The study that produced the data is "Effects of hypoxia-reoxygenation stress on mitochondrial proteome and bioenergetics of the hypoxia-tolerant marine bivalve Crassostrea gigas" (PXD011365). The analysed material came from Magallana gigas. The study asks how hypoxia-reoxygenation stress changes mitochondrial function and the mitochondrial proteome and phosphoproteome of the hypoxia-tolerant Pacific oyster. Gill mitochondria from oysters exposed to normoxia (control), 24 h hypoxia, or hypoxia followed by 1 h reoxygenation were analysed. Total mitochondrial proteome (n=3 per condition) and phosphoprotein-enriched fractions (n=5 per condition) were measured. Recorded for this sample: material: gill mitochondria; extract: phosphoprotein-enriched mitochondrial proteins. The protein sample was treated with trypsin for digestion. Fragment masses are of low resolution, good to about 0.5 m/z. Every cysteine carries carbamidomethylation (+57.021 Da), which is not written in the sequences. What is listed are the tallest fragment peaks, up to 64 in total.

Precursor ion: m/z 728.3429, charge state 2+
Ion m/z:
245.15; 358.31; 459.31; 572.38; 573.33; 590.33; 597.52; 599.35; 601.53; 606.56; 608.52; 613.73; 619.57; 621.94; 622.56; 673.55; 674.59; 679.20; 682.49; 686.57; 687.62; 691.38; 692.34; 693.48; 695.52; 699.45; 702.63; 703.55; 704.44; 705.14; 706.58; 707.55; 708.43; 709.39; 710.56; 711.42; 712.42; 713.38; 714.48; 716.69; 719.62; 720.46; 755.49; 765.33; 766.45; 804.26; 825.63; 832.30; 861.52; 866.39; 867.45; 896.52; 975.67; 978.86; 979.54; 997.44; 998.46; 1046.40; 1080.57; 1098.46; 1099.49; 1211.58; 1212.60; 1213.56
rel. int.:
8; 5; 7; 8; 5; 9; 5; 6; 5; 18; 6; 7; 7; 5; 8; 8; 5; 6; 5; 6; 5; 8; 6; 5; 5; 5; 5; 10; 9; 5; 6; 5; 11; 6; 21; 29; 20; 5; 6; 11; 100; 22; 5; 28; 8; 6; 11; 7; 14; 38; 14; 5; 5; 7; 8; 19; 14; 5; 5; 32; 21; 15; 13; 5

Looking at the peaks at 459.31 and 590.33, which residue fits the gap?
Subtraction gives 131.02, which matches the residue mass of methionine (M) (131.04).

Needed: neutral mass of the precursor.
The neutral mass is 1454.671 Da, from (m/z − 1.00728) × 2.

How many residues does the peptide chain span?
13 residues in total.

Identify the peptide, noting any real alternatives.
MLITMTGDETSEK
Assignment confidence: 90%
Alternative assignments: none in contention

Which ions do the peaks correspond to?
708.43 is y6 | 765.33 is y7 +G | 866.39 is y8 +T | 997.44 is y9 +M | 1098.46 is y10 +T | 1211.58 is y11 +I | 606.56 is y11++ | 245.15 is b2 +ML | 358.31 is b3 +I | 459.31 is b4 +T | 590.33 is b5 +M | 691.38 is b6 +T | 1080.57 is y10-H2O | 572.38 is b5-H2O | 719.62 is p-H2O++ | 709.39 is y6 13C | 766.45 is y7 13C | 867.45 is y8 13C | 998.46 is y9 13C | 1099.49 is y10 13C | 1212.60 is y11 13C